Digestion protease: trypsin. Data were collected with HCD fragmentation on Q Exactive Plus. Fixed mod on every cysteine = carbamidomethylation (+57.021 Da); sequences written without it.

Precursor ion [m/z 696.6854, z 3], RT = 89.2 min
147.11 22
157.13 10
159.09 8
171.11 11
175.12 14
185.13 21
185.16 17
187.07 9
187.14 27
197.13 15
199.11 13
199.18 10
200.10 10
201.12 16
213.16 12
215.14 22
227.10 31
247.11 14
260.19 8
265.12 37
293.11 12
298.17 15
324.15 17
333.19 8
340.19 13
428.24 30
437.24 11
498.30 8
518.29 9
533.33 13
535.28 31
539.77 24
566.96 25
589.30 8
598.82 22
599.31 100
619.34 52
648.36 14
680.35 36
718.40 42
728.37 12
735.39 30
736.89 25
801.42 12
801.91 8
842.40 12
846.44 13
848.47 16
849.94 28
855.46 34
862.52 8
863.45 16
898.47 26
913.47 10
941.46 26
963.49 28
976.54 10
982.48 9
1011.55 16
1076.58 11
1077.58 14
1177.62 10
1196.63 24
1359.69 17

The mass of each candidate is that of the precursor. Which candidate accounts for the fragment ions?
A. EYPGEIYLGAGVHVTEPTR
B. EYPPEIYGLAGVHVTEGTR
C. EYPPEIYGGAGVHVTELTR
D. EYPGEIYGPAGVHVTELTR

Candidate C: EYPPEIYGGAGVHVTELTR. Matched b and y ions per candidate: 4 for A, 11 for B, 16 for C and 10 for D.

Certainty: secure, 99%
Peaks accounted for: 175.12 y1, 265.12 a2, 293.11 b2, 324.15 int. PPE, 340.19 int. PEI, 428.24 y7^2, 437.24 int. PPEI, 518.29 y4, 566.96 y16^3, 598.82 y12^2, 599.31 y17^3, 619.34 y5, 680.35 y13^2, 718.40 y6, 736.89 y14^2, 801.42 y15^2, 849.94 y16^2, 855.46 y7, 898.47 y17^2, 1011.55 y9, 1196.63 y12, 1359.69 y13